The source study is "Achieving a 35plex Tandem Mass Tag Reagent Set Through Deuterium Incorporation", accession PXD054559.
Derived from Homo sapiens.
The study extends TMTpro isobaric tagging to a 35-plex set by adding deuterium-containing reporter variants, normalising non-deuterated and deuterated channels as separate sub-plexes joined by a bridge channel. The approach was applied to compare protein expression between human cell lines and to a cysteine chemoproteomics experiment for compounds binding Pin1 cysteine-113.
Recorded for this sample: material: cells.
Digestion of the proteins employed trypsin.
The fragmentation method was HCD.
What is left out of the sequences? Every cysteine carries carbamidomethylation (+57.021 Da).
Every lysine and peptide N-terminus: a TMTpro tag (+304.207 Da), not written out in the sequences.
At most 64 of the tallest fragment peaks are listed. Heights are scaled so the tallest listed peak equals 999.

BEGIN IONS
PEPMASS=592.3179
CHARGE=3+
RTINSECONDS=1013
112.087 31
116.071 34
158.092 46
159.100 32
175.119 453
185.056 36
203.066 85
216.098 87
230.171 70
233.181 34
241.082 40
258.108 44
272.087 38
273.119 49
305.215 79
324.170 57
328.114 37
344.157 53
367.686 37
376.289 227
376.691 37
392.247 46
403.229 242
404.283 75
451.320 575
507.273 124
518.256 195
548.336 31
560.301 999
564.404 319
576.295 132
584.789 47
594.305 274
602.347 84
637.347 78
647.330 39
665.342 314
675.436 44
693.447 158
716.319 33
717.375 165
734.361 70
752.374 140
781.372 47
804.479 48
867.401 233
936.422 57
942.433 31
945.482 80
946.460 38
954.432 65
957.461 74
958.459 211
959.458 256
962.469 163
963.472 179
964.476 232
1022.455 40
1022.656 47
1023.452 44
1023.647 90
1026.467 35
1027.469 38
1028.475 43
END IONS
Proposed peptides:
1) SDSASDSQEIK (very high)
Precursor error: +4.3 ppm
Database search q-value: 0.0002
Protein match: Glycylpeptide N-tetradecanoyltransferase 2 (NMT2, O60551)
Position in protein: 66-76
Measured neutral mass: 1773.932 Da
Order taken from the database: none
Peak assignments: y1+ (451.320), y2+ (564.404), b4+ (665.342), b3+ (594.305), b6+ (867.401), y3+ (693.447), b5+ (752.374), b3-H2O+ (576.295), b2+ (507.273), whole tag (305.215), a4+ (637.347), b5-H2O+ (734.361), b7+ (954.432), b7-H2O+ (936.422), y4-NH3+ (804.479), b1+ (392.247), y3-H2O+ (675.436), b4-H2O+ (647.330)